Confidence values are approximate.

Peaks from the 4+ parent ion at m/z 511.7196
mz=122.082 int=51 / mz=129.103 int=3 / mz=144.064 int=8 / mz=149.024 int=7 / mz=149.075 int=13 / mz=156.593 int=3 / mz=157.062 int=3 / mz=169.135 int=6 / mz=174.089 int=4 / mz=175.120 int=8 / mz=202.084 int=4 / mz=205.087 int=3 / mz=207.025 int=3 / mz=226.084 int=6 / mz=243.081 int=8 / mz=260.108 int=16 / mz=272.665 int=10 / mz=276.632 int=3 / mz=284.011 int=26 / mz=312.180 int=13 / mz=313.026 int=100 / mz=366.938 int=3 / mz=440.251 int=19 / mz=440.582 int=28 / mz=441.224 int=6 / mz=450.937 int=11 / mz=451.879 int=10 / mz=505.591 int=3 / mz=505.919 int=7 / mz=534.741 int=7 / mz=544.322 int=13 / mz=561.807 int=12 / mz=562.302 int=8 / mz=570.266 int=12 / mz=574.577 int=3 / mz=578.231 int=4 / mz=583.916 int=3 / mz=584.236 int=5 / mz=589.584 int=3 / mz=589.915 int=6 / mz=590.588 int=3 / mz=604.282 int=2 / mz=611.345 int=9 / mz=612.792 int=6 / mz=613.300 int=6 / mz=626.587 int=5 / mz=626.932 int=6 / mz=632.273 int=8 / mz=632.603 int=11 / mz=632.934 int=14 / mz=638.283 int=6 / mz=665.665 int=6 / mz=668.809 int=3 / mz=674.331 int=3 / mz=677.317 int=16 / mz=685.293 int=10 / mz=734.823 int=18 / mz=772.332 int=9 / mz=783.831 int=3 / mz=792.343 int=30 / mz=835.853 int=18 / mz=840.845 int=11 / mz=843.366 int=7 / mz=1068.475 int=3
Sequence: MQNSDDERPQASDEEHR, high, 99%
Molecular formula: C78H122N28O35S; Source protein: RNA polymerase-associated protein LEO1 (LEO1, Q8WVC0); Residues: 243-259; Organism: Homo sapiens; Neutral mass: 2042.849 Da
Peak assignments: 156.593: y2++, 175.120: y1, 243.081: b2-NH3, 260.108: b2, 276.632: y4-H2O++, 312.180: y2, 441.224: y3, 451.879: y11+++, 534.741: y9++, 570.266: y4, 604.282: y10-NH3++, 612.792: y10++, 638.283: y16+++, 668.809: y11-NH3++, 677.317: y11++, 685.293: y5, 734.823: y12++, 772.332: y6, 783.831: y13-NH3++, 792.343: y13++, 835.853: y14++, 843.366: y7, 1068.475: y9

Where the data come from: Source species: Homo sapiens. Peptides were produced with trypsin as the protease. Spectra were acquired by HCD fragmentation.